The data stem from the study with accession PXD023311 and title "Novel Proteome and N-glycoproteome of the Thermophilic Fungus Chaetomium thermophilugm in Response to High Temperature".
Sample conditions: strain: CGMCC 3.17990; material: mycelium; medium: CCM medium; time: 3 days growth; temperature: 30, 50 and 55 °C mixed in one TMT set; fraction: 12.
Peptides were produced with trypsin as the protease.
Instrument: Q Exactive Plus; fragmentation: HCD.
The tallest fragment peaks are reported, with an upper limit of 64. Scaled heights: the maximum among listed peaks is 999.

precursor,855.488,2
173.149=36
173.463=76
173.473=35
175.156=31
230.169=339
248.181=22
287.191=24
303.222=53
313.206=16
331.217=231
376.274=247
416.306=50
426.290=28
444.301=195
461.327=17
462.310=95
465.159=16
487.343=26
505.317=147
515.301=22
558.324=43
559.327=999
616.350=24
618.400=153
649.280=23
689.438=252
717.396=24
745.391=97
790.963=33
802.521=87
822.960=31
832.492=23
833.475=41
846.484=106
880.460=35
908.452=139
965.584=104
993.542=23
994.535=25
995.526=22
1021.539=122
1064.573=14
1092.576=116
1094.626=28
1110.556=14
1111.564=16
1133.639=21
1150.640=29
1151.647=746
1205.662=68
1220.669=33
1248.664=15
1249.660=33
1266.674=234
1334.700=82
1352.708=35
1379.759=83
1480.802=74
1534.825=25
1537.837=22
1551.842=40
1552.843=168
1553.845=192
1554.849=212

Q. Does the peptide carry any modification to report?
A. Yes. Present: a TMT 6/10/11-plex tag on the N-terminus, deamidation on N3 and a TMT 6/10/11-plex tag on K11.

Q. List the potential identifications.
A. [+229.1629]-TLN[+0.9840]GEYIALEK[+229.1629]
Estimated confidence: very strong, 99%

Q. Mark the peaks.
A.
b3 559.327
y8 1151.647
cleaved tag 230.169
y4 689.438
y1 376.274
y9 1266.674
b1 331.217
b2 444.301
y3 618.400
y2 505.317
b6 908.452
b7 1021.539
b8 1092.576
precursor-H2O++ 846.484
y6 965.584
b5 745.391
y5 802.521
y10 1379.759
b10 1334.700
b9 1205.662
a1 303.222
a2 416.306
a6 880.460
y7 1094.626
b2-H2O 426.290
a5 717.396
b4 616.350
a7 993.542
y8-H2O 1133.639
int N[+0.9840]GEY 465.159
y9-H2O 1248.664
a8 1064.573